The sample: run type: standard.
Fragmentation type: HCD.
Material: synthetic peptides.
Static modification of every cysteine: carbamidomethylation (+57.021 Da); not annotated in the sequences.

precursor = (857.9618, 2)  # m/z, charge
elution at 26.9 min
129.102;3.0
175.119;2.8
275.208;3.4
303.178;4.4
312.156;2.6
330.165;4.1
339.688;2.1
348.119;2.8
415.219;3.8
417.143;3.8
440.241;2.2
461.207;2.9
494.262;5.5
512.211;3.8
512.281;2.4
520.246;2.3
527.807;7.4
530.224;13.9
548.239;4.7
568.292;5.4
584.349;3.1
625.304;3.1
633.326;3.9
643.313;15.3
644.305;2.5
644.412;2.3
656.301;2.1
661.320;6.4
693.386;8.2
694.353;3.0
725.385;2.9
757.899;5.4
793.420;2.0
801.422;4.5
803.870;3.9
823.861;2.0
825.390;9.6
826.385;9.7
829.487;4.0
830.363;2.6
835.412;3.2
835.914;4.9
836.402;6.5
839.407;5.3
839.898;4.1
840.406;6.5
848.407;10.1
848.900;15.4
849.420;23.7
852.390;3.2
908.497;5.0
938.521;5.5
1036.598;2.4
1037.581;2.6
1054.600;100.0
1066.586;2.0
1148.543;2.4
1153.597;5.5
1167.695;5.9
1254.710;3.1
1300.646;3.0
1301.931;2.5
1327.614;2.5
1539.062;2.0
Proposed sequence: ISEMSIPQGQGAQIKK [0.99]
Modified residues: none
Formula: C73H127N21O24S
Mass error: +0.4 ppm
Explained intensity: 52%
Bonds covered: 10 of 15
Measured neutral mass: 1713.909 Da
What each peak is:
m/z 1054.600: y10
m/z 643.313: b6-H2O
m/z 530.224: b5-H2O
m/z 693.386: y13 2+
m/z 527.807: y10 2+
m/z 661.320: b6
m/z 1167.695: y11
m/z 757.899: y14 2+
m/z 548.239: b5
m/z 801.422: y15 2+
m/z 330.165: b3
m/z 829.487: y8
m/z 633.326: a6
m/z 275.208: y2
m/z 1254.710: y12
m/z 584.349: y11 2+
m/z 129.102: y1-H2O
m/z 461.207: b4
m/z 312.156: b3-H2O
m/z 1037.581: y10-NH3
m/z 1327.614: b13
m/z 644.412: y6
m/z 520.246: a5